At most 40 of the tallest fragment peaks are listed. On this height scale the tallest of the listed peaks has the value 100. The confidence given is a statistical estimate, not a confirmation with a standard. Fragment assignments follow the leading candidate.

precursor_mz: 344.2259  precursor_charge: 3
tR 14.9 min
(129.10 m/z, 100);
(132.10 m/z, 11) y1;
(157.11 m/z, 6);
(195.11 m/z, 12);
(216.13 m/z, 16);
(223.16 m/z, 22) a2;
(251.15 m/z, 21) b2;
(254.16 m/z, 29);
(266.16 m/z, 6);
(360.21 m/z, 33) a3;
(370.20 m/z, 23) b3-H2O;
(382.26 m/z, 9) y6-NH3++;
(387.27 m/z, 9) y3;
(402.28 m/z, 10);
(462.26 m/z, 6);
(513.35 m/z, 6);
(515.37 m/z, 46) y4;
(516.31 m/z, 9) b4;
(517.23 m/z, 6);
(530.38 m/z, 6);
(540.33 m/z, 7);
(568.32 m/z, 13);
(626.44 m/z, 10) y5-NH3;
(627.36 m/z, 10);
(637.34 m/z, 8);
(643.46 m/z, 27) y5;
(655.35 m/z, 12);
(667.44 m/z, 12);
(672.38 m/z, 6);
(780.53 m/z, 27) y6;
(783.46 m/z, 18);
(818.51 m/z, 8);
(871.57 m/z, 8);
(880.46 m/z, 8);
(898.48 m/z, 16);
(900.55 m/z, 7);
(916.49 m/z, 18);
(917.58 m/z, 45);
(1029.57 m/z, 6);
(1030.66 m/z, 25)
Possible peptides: {"HIHKKRVL": 0.99}
PTMs: none; Share of listed intensity explained: 37%; Species: Homo sapiens
Likely co-fragmented peptide: RPKGESKDL [z=3] - b2 254.16, y4 462.26, b5 568.32, b6 655.35, b7 783.46, b8 898.48

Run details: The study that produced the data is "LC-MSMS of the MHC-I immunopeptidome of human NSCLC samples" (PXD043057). Origin (species): Homo sapiens. Sample conditions: material: lung tumor tissue; clinical group: non-small cell lung carcinoma; extract: MHC class I immunoprecipitation (W6/32), eluted peptides. No protease digestion was performed before the peptides were measured. MS used: orbitrap.